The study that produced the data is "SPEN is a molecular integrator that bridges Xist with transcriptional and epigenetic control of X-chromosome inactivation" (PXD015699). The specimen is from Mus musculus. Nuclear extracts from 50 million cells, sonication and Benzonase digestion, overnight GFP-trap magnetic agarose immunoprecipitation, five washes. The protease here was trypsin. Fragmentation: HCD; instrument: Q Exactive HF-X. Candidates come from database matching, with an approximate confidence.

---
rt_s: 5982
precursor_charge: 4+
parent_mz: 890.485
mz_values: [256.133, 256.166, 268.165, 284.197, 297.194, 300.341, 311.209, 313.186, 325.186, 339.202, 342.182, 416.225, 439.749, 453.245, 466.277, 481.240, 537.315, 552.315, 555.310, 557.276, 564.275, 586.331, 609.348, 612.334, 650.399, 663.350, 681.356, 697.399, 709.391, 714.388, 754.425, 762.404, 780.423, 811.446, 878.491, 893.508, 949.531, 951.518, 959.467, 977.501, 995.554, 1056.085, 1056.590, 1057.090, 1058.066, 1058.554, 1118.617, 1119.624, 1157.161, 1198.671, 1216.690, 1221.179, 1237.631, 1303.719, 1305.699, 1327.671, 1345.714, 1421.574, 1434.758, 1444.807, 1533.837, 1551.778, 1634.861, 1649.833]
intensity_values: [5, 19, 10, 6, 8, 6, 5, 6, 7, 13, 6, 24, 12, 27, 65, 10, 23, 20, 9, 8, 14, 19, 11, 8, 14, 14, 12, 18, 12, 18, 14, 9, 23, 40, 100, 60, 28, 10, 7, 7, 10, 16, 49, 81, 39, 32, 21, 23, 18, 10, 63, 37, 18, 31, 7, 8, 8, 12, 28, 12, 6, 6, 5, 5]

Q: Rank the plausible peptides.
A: AIALGEGPALPAGVQVPTGPQTVMSPGLAPMLAPPPR (0.99)

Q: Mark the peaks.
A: 256.17 (b3+), 268.17 (int PGL), 325.19 (int QVP), 339.20 (int GPAL), 342.18 (int PML), 439.75 (y8++), 453.25 (int PAGVQ), 466.28 (y4+), 481.24 (int PTGPQ), 537.32 (y5+), 552.32 (int PAGVQV), 555.31 (b6+), 557.28 (int PQTVM), 612.33 (b7+), 650.40 (y6+), 709.39 (b8+), 762.40 (b9-H2O+), 780.42 (b9+), 878.49 (y8+), 893.51 (b10+), 949.53 (y9+), 1058.07 (y21++), 1118.62 (b13+), 1119.62 (y11+), 1216.69 (y12+), 1303.72 (y13+), 1434.76 (y14+), 1444.81 (b16+), 1533.84 (y15+), 1634.86 (y16+)

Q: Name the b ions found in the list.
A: b3, b6, b7, b8, b9, b10, b13 and b16.

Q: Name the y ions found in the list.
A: y4, y5, y6, y8, y9, y11, y12, y13, y14, y15, y16 and y21.